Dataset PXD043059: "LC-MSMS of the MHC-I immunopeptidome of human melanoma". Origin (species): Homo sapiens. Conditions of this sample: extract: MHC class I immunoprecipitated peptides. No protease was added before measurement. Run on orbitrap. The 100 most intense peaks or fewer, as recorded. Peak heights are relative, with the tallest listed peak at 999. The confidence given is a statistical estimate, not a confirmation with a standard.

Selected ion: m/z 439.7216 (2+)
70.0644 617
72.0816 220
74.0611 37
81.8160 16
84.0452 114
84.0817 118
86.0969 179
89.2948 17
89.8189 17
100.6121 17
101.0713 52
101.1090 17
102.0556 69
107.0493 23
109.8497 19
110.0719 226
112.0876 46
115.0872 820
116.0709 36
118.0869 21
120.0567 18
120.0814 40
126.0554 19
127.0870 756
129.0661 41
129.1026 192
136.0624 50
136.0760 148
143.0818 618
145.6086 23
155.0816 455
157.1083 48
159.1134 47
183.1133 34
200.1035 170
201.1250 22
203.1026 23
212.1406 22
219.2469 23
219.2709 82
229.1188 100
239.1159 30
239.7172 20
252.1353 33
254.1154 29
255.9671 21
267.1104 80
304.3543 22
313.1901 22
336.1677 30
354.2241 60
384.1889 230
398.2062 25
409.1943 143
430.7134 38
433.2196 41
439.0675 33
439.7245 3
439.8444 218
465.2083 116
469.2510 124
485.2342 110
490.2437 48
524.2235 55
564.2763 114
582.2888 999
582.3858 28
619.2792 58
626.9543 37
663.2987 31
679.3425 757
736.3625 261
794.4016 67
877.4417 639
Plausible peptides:
- AAGPPTHEV, probability 99%
PTMs: none; Monoisotopic mass: 877.4294 Da; Precursor error: -0.8 ppm; Bond coverage: 6 of 8; From protein: Non-receptor tyrosine-protein kinase TYK2 (TYK2, P29597); Location: 308-316; Order taken from the database: H7-E8
Identified fragments: y1 = 118.0869, y3 = 384.1889, y4 = 485.2342, y5 = 582.2888, y6 = 679.3425, y7 = 736.3625, b2 = 143.0818, b3 = 200.1035, y2-H2O = 229.1188, y5-H2O = 564.2763, a2 = 115.0872, prec-H2O^2 = 430.7134, prec^2 = 439.7245, int(AG-CO) = 101.0713, int(GP-CO) = 127.0870, int(AG) = 129.0661, int(GP) = 155.0816, int(TH) = 239.1159, int(GPP) = 252.1353, int(HE) = 267.1104, int(PTH) = 336.1677, int(PPTH) = 433.2196, int(PTHE) = 465.2083, imm P = 70.0644, imm V = 72.0816, imm T = 74.0611, imm E-H2O = 84.0452, imm E = 102.0556, imm H = 110.0719